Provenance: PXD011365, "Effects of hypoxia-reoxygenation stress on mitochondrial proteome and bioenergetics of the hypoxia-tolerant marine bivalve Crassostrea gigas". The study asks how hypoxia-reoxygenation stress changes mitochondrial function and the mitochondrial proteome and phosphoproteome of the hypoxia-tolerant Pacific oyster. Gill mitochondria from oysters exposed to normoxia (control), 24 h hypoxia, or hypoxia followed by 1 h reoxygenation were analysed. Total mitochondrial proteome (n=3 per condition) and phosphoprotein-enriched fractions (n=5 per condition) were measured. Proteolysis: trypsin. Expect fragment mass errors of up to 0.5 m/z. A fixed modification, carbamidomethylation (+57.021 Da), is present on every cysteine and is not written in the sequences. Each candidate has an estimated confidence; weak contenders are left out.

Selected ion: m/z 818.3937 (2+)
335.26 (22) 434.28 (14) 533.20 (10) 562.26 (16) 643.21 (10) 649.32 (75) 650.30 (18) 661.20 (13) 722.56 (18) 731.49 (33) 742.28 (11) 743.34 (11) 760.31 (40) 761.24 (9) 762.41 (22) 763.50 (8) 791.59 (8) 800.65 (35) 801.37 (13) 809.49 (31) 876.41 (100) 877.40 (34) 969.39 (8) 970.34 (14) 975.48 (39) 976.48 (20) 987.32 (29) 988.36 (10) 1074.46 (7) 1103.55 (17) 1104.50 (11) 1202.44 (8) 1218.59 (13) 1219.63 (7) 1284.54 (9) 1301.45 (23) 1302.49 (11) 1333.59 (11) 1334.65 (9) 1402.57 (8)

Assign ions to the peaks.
{"y3": 335.26, "y4": 434.28, "b5": 533.20, "y5": 562.26, "b6-H2O": 643.21, "y6": 649.32, "y6 13C": 650.30, "b6": 661.20, "y13++": 731.49, "b7-H2O": 742.28, "b7": 760.31, "b7 13C": 761.24, "y7": 762.41, "y7 13C": 763.50, "precursor-H2O++": 809.49, "y8": 876.41, "y8 13C": 877.40, "b9-H2O": 969.39, "b9-NH3": 970.34, "y9": 975.48, "y9 13C": 976.48, "b9": 987.32, "b9 13C": 988.36, "b10": 1074.46, "y10": 1103.55, "y10 13C": 1104.50, "b11": 1202.44, "y11": 1218.59, "y11 13C": 1219.63, "b12-NH3": 1284.54, "b12": 1301.45, "b12 13C": 1302.49, "y12": 1333.59, "y12 13C": 1334.65, "b13": 1402.57}

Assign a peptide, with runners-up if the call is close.
* SSQDDQVNLSQVTSK, probability 99%

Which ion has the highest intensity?
At m/z 876.41 the ion is y8, which denotes the last 8 residues (NLSQVTSK), charge 1+.